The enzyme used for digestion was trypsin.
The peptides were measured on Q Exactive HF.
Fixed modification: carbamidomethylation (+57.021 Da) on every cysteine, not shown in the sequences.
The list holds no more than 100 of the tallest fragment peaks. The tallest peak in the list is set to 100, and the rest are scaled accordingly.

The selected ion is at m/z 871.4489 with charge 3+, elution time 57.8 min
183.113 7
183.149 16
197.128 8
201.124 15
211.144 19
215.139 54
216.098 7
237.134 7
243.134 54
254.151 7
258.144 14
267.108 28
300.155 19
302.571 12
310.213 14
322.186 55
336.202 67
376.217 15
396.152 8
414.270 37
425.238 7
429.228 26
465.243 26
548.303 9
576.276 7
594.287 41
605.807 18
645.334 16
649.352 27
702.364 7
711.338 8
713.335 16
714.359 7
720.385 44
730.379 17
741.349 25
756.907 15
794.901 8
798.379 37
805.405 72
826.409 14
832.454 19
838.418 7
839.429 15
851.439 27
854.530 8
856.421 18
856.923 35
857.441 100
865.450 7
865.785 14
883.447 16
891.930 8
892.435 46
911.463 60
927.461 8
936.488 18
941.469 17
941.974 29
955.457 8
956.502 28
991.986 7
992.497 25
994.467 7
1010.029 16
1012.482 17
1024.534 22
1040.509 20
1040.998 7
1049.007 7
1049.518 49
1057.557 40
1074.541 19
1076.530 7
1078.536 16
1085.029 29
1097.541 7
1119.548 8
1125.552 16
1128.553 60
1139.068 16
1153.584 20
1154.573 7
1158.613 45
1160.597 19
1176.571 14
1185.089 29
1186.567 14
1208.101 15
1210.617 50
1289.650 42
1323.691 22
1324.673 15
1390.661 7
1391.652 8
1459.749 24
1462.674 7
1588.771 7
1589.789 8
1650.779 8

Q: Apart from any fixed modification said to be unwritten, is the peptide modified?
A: No, none to report.

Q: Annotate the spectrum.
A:
m/z 376.22: y3 +TQK
m/z 548.30: y5 +TA
m/z 649.35: y6 +T
m/z 720.39: y7 +A
m/z 857.44: y8 +H
m/z 429.23: y8 2+
m/z 956.50: y9 +V
m/z 1057.56: y10 +T
m/z 1158.61: y11 +T
m/z 1289.65: y12 +M
m/z 645.33: y12 2+
m/z 1459.75: y14 +GL
m/z 730.38: y14 2+
m/z 1588.77: y15 +E
m/z 794.90: y15 2+
m/z 851.44: y16 2+ +L
m/z 936.49: y18 2+ +GI
m/z 1010.03: y19 2+ +F
m/z 1074.54: y20 2+ +E
m/z 1139.07: y21 2+ +E
m/z 805.41: y22 3+ +H
m/z 336.20: b3 +VVH
m/z 465.24: b4 +E
m/z 594.29: b5 +E
m/z 741.35: b6 +F
m/z 798.38: b7 +G
m/z 911.46: b8 +I
m/z 1024.53: b9 +L
m/z 1153.58: b10 +E
m/z 1210.62: b11 +G
m/z 605.81: b11 2+
m/z 1323.69: b12 +L
m/z 258.14: y2-NH3
m/z 702.36: y7-H2O
m/z 839.43: y8-H2O
m/z 576.28: b5-H2O
m/z 1160.60: b22-H2O 2+
m/z 865.45: precursor-H2O 3+
m/z 865.79: precursor-NH3 3+
m/z 183.11: internal TV-H2O
m/z 201.12: internal TV
m/z 215.14: internal LE-CO
m/z 237.13: internal VH
m/z 243.13: internal LE
m/z 267.11: internal HE
m/z 300.16: internal LEG
m/z 396.15: internal HEE

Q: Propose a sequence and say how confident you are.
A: VVHEEFGILEGLMTTVHATTATQK
Conf.: confident